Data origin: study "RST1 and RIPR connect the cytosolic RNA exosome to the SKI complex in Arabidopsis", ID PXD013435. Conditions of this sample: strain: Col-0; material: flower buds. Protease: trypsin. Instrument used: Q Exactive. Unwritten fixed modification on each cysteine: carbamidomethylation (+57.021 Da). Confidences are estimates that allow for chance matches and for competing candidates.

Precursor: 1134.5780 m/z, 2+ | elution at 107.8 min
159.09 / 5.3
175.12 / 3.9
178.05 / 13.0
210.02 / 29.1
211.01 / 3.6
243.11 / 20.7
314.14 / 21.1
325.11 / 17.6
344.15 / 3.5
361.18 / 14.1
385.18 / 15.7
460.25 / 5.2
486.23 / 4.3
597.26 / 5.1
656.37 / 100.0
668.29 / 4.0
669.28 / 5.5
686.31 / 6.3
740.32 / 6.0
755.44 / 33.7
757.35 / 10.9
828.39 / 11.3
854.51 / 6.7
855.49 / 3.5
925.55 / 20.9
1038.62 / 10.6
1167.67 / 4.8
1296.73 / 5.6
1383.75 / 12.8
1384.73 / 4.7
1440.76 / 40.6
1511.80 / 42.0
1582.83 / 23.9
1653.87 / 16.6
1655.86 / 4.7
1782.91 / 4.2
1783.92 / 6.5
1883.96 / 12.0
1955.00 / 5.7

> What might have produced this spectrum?
NQAATEAAAGSEEIAVVPVVGER, 99%

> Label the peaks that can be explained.
y1+ (175.12); b2+ (243.11); b3+ (314.14); y3-NH3+ (344.15); y3+ (361.18); b4+ (385.18); y4+ (460.25); b5+ (486.23); b6-H2O+ (597.26); y6+ (656.37); b7-H2O+ (668.29); b7-NH3+ (669.28); b7+ (686.31); b8-NH3+ (740.32); y7+ (755.44); b8+ (757.35); b9+ (828.39); y8+ (854.51); y9+ (925.55); y10+ (1038.62); y11+ (1167.67); y12+ (1296.73); y13+ (1383.75); y14+ (1440.76); y15+ (1511.80); y16+ (1582.83); y17+ (1653.87); y18+ (1782.91); y18+ M+1 (1783.92); y19+ (1883.96); y20+ (1955.00)